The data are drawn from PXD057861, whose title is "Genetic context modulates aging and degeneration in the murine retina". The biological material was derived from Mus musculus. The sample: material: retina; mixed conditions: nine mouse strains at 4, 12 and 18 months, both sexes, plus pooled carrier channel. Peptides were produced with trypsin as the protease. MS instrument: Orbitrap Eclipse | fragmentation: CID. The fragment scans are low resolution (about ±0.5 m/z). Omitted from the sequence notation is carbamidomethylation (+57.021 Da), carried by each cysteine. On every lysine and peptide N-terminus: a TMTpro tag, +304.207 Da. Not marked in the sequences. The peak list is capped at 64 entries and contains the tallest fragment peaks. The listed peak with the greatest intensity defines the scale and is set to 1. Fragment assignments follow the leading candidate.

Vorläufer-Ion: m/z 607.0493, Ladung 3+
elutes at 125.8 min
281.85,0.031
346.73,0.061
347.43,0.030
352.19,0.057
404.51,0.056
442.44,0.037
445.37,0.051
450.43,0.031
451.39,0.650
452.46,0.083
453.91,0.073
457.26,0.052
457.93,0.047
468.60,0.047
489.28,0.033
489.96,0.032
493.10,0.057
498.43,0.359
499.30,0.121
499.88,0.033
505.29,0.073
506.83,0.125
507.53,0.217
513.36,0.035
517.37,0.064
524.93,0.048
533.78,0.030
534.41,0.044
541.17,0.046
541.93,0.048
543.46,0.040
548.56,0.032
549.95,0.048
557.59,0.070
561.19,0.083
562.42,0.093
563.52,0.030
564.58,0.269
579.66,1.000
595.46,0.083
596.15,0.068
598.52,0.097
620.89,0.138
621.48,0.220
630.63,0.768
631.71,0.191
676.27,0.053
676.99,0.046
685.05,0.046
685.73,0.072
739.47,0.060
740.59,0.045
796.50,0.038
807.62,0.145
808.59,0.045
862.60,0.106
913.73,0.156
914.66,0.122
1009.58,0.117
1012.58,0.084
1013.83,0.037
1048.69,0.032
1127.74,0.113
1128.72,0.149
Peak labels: y1 +K 451.39 | y2 +Q 579.66 | y4 +DI 807.62 | y5^2 +V 453.91 | y7^2 +PW 595.46 | b2 +LV 517.37 | b3 +I 630.63 | b5 +PW 913.73 | b6 +V 1012.58 | b6^2 506.83 | b7 +D 1127.74 | b7^2 564.58 | b8^2 +I 620.89 | b9^2 +Q 685.05 | y2-NH3 562.42 | y1 13C 452.46 | y2-NH3 13C 563.52 | b3 13C 631.71 | y4 13C 808.59
Putative peptide: LVIPWVDIQK
Probability correct: 99%
Modified residues: only the fixed ones
Chemical formula: C75[13C]14H145N15[15N]4O20
Monoisotopic mass: 1818.1264 Da
Error: -0.2 ppm
Matched intensity: 56%
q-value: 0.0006
Protein's organism: Mus musculus
Measured neutral mass: 1818.126 Da
Residues the ladder does not order: L1-V2, P4-W5